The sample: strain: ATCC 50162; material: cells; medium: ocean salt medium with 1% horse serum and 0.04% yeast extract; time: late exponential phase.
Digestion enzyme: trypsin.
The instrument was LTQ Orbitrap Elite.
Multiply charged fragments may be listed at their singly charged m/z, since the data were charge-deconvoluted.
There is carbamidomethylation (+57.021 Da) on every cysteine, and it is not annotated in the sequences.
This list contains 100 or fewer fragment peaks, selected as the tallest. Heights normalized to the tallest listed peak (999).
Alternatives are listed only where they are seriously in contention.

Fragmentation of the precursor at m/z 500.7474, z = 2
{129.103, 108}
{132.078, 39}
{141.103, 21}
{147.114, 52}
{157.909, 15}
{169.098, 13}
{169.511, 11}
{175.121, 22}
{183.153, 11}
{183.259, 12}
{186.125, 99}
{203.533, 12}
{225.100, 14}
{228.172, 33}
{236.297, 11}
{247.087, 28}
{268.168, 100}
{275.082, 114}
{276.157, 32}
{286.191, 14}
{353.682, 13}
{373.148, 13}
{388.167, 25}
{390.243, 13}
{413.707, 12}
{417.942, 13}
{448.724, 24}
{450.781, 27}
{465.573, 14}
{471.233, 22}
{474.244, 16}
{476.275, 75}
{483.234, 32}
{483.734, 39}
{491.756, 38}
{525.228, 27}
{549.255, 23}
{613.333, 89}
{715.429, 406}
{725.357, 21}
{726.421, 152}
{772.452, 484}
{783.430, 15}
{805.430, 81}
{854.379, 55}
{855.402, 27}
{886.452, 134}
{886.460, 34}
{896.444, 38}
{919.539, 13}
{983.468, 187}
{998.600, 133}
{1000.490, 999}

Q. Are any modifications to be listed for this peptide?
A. No modification to report.

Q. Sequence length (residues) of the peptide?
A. 8 residues in total.

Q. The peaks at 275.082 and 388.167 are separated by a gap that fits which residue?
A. The difference is 113.085, which corresponds to leucine or isoleucine (L/I), residue mass 113.084.

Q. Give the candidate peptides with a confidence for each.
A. {"NCLHSLEK": "99%"}

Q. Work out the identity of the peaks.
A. 1000.490 [prec]; 726.421 [y6]; 886.452 [y7]; 275.082 [b2]; 129.103 [y1-H2O]; 613.333 [y5]; 476.275 [y4]; 147.114 [y1]; 276.157 [y2]; 247.087 [a2]; 525.228 [b4]; 388.167 [b3]

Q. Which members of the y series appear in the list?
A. y1, y2, y4, y5, y6 and y7.